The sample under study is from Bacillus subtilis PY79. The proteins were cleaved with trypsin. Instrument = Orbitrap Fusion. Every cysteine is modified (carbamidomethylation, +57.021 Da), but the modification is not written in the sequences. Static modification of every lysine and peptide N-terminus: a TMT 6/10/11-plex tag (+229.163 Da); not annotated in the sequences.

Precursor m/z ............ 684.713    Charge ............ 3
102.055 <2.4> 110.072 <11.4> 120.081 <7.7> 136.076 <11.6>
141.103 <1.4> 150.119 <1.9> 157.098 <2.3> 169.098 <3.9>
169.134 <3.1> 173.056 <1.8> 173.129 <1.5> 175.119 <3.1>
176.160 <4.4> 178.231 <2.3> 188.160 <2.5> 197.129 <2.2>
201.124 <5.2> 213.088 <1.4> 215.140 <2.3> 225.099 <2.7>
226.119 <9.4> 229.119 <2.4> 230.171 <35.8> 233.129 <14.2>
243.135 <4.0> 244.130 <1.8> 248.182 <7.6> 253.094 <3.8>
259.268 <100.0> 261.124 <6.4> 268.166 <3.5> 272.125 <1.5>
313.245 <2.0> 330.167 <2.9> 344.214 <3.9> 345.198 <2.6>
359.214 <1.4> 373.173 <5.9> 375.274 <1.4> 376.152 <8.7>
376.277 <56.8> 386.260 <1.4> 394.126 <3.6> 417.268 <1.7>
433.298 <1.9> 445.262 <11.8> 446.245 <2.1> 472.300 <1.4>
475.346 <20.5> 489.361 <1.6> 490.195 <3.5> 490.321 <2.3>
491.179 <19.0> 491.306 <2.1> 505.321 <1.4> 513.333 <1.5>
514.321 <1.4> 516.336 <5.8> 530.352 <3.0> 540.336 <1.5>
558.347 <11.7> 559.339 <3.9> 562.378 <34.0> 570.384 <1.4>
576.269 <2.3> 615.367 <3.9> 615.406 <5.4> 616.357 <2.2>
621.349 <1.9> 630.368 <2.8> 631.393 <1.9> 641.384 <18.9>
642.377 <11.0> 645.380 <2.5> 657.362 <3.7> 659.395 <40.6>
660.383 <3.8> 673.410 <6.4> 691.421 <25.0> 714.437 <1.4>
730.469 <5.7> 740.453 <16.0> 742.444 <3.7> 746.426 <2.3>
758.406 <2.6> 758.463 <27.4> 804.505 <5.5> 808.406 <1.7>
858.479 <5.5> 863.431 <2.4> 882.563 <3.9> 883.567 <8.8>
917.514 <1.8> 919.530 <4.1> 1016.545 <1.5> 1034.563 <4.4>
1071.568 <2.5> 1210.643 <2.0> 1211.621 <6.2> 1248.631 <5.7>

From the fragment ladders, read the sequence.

For precursor m/z 684.713 and charge 3+: neutral mass 2051.117 Da.

y ladder from the C-terminus, baseline water + proton = 19.018:
y1 376.277: +357.259 = K(+229.16)
y2 475.346: +99.069 = V
y3 562.378: +87.032 = S
y4 691.421: +129.043 = E
y5 804.505: +113.084 = L/I
y6 919.530: +115.025 = D
y7 1034.563: +115.033 = a mass that would fit D
Remaining mass between the last y ion and MH+: 1017.56 = a gap, not read here

With a proton (1.007) as the starting point, the b ladder from the N-terminus reads:
b1 344.214: +343.207 = N with the terminal +229.16
b2 445.262: +101.048 = T
b3 558.347: +113.085 = L/I
b4 659.395: +101.048 = T
b5 758.463: +99.068 = V
b(n) 1248.631: +490.168 = a gap, not read here

Joining the ladders at b 758.463 and y 1034.563: 260.11 = possibly L/I + M(+15.99), or P + Y

These steps get as far as NTLTV[gap 260.11][gap 115.033]DLESVK, leaving the gaps open. Leu and Ile weigh the same, so both are written L.

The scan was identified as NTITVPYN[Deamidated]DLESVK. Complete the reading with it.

- PY: calculated 260.116, observed 260.11
- N[Deamidated]: calculated 115.027, observed 115.033
Total: 2051.119 Da calculated, 2051.117 Da from the precursor.

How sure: 0.99
Annotation:
E immonium: 102.06
Y immonium: 136.08
VP-28 internal: 169.13
TV-28 internal: 173.13
VP internal: 197.13
TV internal: 201.12
TI internal: 215.14
DL internal: 229.12
cleaved tag: 230.17
PY-28 internal: 233.13
LE internal: 243.14
PY internal: 261.12
LES internal: 330.17
b1: 344.21
PYN[Deamidated] internal: 376.15
y1: 376.28
YN[Deamidated]D internal: 394.13
a2: 417.27
b2: 445.26
y2: 475.35
PYN[Deamidated]D internal: 491.18
a3: 530.35
b3-18: 540.34
b3: 558.35
y3: 562.38
b4-18: 641.38
b4: 659.40
y4-18: 673.41
y4: 691.42
a5: 730.47
b5-18: 740.45
b5: 758.46
y5: 804.51
y6: 919.53
y7-18: 1016.55
y7: 1034.56
b9: 1248.63